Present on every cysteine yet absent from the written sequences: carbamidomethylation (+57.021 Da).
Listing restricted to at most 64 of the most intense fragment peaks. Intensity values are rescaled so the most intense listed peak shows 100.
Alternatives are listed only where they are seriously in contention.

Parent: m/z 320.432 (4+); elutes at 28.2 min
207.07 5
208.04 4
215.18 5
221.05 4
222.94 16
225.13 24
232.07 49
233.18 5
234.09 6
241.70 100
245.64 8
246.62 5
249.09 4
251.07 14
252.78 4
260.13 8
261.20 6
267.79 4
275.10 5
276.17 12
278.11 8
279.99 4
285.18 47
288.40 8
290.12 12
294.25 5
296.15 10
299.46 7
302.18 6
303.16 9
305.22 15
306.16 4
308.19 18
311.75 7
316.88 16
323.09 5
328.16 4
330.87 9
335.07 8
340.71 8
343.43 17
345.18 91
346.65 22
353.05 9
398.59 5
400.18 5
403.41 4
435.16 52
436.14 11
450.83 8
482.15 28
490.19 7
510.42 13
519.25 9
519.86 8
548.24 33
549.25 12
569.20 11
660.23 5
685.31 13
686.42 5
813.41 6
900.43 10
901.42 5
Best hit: AGIHSQHLLFR
Chance of being right: 0.98
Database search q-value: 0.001 | Species: Bacillus subtilis | Neutral mass: 1277.699 Da | Order not fixed by the main ion series: A1-I3, L9-R11
Ion assignments: 435.16 y3, 548.24 y4, 346.65 y8^3+, 343.43 y5^2+, 685.31 y5, 510.42 y8-18^2+, 549.25 y4 M+1, 436.14 y3 M+1, 900.43 y7, 519.25 y8^2+, 450.83 y7^2+, 813.41 y6, 686.42 y5 M+1, 901.42 y7 M+1

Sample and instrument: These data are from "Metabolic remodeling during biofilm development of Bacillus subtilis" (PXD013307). Species of origin: Bacillus subtilis subsp. subtilis NCIB 3610 = ATCC 6051 = DSM 10. Sample details: strain: NCIB 3610; material: pellicle biofilm cells; time: 28 h. Cleaved with trypsin. Dissociation method: HCD. Fragment m/z values are accurate only to about 0.5.